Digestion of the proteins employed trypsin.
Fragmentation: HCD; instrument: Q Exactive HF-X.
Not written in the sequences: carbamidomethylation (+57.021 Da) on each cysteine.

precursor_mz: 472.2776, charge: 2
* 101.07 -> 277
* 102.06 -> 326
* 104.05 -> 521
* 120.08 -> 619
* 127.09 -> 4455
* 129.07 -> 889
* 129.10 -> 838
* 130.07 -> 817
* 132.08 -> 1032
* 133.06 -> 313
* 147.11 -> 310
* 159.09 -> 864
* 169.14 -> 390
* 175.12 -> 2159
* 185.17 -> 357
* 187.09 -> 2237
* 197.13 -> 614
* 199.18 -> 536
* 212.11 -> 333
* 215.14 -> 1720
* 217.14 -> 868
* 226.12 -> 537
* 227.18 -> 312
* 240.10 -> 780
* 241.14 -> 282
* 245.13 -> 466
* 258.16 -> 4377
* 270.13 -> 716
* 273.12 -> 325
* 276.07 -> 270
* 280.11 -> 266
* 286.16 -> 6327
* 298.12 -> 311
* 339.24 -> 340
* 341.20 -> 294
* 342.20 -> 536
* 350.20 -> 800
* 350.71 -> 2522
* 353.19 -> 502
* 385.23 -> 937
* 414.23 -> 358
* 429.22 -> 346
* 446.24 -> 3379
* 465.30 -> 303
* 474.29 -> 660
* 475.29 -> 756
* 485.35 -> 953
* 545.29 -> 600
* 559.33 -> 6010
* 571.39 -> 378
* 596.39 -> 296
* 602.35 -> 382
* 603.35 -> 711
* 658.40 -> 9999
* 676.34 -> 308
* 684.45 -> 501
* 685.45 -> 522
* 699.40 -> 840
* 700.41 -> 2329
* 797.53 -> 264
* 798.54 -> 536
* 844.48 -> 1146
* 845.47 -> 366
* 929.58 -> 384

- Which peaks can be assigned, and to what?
  175.12,y1
446.24,y4
559.33,y5
658.40,y6
844.48,y7
286.16,b2
385.23,b3
273.12,y2-NH3
429.22,y4-NH3
414.23,y7-NH3^2
258.16,a2
159.09,imm W

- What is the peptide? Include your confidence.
  VWVIGVDR 99%

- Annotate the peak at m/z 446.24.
  Peak at m/z 446.24, assigned y4: the last 4 residues (GVDR), charge 1+.